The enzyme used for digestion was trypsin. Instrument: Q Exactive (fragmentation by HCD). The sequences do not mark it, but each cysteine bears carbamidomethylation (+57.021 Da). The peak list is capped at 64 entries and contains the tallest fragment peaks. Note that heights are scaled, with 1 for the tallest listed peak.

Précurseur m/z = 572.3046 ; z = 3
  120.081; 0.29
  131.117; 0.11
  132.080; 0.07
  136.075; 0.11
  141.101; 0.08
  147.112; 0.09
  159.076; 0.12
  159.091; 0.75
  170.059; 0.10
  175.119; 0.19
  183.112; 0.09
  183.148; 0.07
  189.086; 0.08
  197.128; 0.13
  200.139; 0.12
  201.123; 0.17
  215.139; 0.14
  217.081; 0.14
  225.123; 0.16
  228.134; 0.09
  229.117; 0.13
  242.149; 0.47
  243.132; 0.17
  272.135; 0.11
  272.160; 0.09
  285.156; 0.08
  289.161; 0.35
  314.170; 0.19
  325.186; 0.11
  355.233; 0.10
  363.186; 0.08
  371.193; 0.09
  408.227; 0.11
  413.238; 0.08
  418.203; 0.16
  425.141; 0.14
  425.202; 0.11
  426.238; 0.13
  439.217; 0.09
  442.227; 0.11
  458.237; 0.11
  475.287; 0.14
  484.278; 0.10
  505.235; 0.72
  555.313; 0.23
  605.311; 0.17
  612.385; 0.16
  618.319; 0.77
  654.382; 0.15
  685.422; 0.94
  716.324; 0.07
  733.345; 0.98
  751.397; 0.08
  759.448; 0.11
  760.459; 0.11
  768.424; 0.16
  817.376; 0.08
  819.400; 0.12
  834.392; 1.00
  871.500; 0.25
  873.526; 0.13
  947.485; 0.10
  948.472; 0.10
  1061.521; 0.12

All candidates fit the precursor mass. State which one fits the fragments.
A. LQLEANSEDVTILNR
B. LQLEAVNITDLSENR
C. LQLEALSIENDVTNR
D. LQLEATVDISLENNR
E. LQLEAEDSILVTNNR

B, peptide LQLEAVNITDLSENR.

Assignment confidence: confident
Fragment annotation: 834.39 y7 | 733.35 y6 | 618.32 y5 | 505.24 y4 | 242.15 b2 | 289.16 y2 | 555.31 b5 | 175.12 y1 | 314.17 LEA internal | 243.13 LE internal | 201.12 LS internal | 225.12 b2-NH3 | 418.20 y3 | 768.42 b7 | 654.38 b6 | 217.08 TD internal | 215.14 IT internal | 229.12 DL internal | 197.13 IT-H2O internal | 200.14 NI-CO internal | 1061.52 y9 | 272.14 y2-NH3 | 442.23 QLEA internal | 947.49 y8 | 484.28 b4 | 355.23 b3 | 183.11 LS-H2O internal | 228.13 NI internal | 371.19 QLE internal | 751.40 b7-NH3 | 413.24 LEAV internal | 189.09 TD-CO internal | 285.16 AVN internal | 716.32 y6-NH3